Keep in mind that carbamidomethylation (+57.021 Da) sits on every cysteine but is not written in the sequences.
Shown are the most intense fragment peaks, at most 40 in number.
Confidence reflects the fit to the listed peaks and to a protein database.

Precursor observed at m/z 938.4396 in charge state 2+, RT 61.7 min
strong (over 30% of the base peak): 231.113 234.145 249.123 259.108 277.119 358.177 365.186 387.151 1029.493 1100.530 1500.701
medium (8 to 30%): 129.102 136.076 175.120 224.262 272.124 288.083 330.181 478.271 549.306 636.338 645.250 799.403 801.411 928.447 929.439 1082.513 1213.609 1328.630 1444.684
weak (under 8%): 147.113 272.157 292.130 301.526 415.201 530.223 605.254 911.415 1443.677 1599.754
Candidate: EFVGDDIATEYSALMSK (very strong, 99%)
Modifications: none; Chemical formula: C82H126N18O30S; Theoretical neutral mass: 1874.8608 Da; Error: +2.1 ppm; Backbone bonds with an ion: 15 of 16; From protein: 4-hydroxyphenylpyruvate dioxygenase (hppD, A0ABY6I8Q6); Location: 215-231; Observed mass: 1874.865 Da; Order not shown by the fragments: E1-F2
Ion assignments:
a_2: 249.123
y_10: 1100.530
b_2: 277.119
y_9: 1029.493
VGDD internal: 387.151
y_14: 1500.701
y_2: 234.145
b_3-H2O: 358.177
b_2-H2O: 259.108
y_3: 365.186
y_7: 799.403
y_4: 478.271
y_6: 636.338
VGD internal: 272.124
y_8: 928.447
y_5: 549.306
y_11: 1213.609
GDD internal: 288.083
b_6-H2O: 645.250
y_10-H2O: 1082.513
immonium Y: 136.076
y_12: 1328.630
precursor-H2O^2: 929.439
y_1-H2O: 129.102
y_13 M+1: 1444.684
y_8-NH3: 911.415
y_13: 1443.677
b_5-H2O: 530.223
y_15: 1599.754
b_4-H2O: 415.201
y_1: 147.113

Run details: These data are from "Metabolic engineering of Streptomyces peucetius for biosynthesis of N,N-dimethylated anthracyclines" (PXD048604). The sample was obtained from Streptomyces peucetius subsp. caesius. Digestion protease: trypsin. Mass spectrometer: Q Exactive HF. Fragmentation method: HCD.